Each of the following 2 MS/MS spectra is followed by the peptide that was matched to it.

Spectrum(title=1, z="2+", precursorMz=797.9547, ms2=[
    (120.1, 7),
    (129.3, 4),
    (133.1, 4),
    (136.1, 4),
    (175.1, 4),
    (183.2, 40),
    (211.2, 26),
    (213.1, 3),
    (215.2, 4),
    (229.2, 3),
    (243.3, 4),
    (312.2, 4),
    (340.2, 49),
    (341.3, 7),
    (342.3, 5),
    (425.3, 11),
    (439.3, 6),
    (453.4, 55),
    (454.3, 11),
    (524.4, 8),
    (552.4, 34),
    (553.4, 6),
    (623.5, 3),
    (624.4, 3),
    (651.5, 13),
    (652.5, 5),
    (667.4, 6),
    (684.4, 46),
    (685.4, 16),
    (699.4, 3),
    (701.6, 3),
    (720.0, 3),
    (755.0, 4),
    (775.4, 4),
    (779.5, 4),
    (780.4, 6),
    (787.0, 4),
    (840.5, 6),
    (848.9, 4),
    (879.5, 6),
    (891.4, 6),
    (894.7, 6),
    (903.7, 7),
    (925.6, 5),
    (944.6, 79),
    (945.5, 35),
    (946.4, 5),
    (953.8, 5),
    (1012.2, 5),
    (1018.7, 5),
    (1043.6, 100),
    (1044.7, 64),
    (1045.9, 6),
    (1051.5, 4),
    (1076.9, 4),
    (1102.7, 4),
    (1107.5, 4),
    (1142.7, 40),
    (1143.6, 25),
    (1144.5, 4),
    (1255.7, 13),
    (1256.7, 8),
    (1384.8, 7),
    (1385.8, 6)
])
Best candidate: PIELVVFLPALC[+125.0477]R, probable, 90%
Peaks accounted for: 120.1 imm. F, 175.1 y1, 183.2 a2, 211.2 b2, 312.2 a3, 340.2 b3, 425.3 a4, 453.4 b4, 454.3 b4 iso1, 524.4 a5, 552.4 b5, 553.4 b5 iso1, 623.5 a6, 651.5 b6, 652.5 b6 iso1, 667.4 y5-NH3, 684.4 y5, 685.4 y5 iso1, 779.5 y6-H2O, 944.6 y7, 945.5 y7 iso1, 1043.6 y8, 1044.7 y8 iso1, 1142.7 y9, 1143.6 y9 iso1, 1255.7 y10, 1256.7 y10 iso1, 1384.8 y11, 1385.8 y11 iso1

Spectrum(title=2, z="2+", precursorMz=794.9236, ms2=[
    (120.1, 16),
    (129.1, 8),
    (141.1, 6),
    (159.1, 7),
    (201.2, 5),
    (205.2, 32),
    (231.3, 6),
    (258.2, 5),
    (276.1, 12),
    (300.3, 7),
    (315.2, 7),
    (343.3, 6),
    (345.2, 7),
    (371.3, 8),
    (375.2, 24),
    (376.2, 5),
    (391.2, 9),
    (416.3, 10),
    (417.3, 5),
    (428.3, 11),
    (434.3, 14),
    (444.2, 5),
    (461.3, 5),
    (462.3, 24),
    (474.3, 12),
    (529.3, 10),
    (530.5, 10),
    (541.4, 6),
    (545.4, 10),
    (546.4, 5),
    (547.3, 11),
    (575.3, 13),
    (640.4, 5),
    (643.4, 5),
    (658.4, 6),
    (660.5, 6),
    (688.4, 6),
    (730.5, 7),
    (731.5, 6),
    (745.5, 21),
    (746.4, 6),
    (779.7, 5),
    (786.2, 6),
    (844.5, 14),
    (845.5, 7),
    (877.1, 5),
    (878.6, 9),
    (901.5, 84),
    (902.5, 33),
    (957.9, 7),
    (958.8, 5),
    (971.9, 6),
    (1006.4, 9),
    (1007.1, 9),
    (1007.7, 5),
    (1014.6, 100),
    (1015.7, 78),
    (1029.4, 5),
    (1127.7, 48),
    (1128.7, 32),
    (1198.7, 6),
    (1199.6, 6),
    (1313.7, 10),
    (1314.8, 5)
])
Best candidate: FGAN[+0.9840]AILGVSLAVC[+125.0477]K, probable, 90%
Peaks accounted for: 129.1 y1-H2O, 205.2 b2, 258.2 b3-H2O, 276.1 b3, 375.2 y2, 376.2 y2 iso1, 391.2 b4, 434.3 a5, 444.2 b5-H2O, 462.3 b5, 474.3 y3, 545.4 y4, 547.3 a6, 575.3 b6, 640.4 y5-H2O, 658.4 y5, 660.5 a7, 688.4 b7, 745.5 y6 or b8, 786.2 p-H2O^2+, 844.5 y7 or b9, 901.5 y8, 902.5 y8 iso1, 1014.6 y9, 1015.7 y9 iso1, 1127.7 y10, 1128.7 y10 iso1, 1198.7 y11, 1313.7 y12, 1314.8 y12 iso1

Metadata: Source species: Homo sapiens. Sample details: method: HCD, ion trap MS2, MaxQuant peak list partition of pooled runs; content: spectra pooled from all runs. The sample was digested using trypsin. Fragment m/z values are accurate only to about 0.5.